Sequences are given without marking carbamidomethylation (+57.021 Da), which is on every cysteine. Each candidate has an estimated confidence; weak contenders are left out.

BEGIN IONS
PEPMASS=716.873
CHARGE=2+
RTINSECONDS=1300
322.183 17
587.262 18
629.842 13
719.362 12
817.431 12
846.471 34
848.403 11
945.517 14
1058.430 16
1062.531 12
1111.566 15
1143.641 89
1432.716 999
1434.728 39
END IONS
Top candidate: SSDPTVKPALDFR, probability 90%
Chemical formula: C63H101N17O21
Matched intensity: 14%
Bonds covered: 4 of 12
Protein match: Glucose-methanol-choline oxidoreductase N-terminal domain-containing protein (PDIGIT_LOCUS13166, A0A9W4UQ24)
Species: Periconia digitata
Residues the ladder does not order: P4-V6, K7-D11, F12-R13
Assignments:
322.183  y2
587.262  b6
629.842  y11^2
846.471  y7
1111.566  b11
1143.641  y10

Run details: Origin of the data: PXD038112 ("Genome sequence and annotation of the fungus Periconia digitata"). Source species: Periconia digitata. The sample was digested using trypsin. Mass spectrometer: timsTOF Pro.